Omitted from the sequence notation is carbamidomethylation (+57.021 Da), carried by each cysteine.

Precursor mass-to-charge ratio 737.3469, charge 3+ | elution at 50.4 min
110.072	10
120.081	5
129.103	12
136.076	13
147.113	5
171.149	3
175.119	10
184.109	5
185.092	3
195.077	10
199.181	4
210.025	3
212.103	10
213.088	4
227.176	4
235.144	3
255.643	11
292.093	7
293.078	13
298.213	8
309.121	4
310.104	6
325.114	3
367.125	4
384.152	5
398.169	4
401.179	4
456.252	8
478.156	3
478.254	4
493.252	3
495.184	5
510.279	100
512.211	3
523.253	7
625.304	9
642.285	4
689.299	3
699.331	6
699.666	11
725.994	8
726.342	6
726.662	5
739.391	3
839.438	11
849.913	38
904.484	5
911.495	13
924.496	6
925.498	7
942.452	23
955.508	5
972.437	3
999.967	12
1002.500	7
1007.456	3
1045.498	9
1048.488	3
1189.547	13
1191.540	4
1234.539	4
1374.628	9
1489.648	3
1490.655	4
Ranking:
#1 NPDGQPRPWCYTLDPHTR (prob. 0.99)
Modified residues: only the fixed ones | Calculated monoisotopic mass: 2209.0123 Da | Protein: Hepatocyte growth factor (HGF, P14210) | Position in protein: 262-279 | Neutral mass: 2209.019 Da | Order taken from the database: P6-W9, T12-L13, P15-T17
Ion assignments:
110.072	10 <imm(H)>
120.081	5 <?>
129.103	12 <?>
136.076	13 <imm(Y)>
147.113	5 <?>
171.149	3 <?>
175.119	10 <y1>
184.109	5 <a2>
185.092	3 <int PD-CO>
195.077	10 <b2-NH3>
199.181	4 <?>
210.025	3 <?>
212.103	10 <b2>
213.088	4 <int PD>
227.176	4 <?>
235.144	3 <?>
255.643	11 <y4++>
292.093	7 <?>
293.078	13 <?>
298.213	8 <?>
309.121	4 <b3-H2O>
310.104	6 <b3-NH3>
325.114	3 <?>
367.125	4 <b4-NH3>
384.152	5 <b4>
398.169	4 <int PDGQ>
401.179	4 <?>
456.252	8 <?>
478.156	3 <?>
478.254	4 <?>
493.252	3 <y4-NH3>
495.184	5 <b5-NH3>
510.279	100 <y4>
512.211	3 <b5>
523.253	7 <?>
625.304	9 <y5>
642.285	4 <?>
689.299	3 <?>
699.331	6 <y17+++>
699.666	11 <y17+++ isotope>
725.994	8 <?>
726.342	6 <?>
726.662	5 <?>
739.391	3 <?>
839.438	11 <y7>
849.913	38 <y13++>
904.484	5 <?>
911.495	13 <?>
924.496	6 <?>
925.498	7 <?>
942.452	23 <y15++>
955.508	5 <?>
972.437	3 <?>
999.967	12 <y16++>
1002.500	7 <y8>
1007.456	3 <?>
1045.498	9 <?>
1048.488	3 <b9>
1189.547	13 <?>
1191.540	4 <?>
1234.539	4 <?>
1374.628	9 <?>
1489.648	3 <?>
1490.655	4 <?>

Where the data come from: In terms of species, the sample is from Homo sapiens. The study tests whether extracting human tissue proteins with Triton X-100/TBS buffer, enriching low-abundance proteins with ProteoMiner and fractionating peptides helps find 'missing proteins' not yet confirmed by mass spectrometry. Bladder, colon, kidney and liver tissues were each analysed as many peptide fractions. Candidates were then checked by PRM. Recorded for this sample: material: kidney tissue; method: LC-MS/MS, Q Exactive HF. Proteins were subjected to digestion with trypsin. Precursors were fragmented using HCD.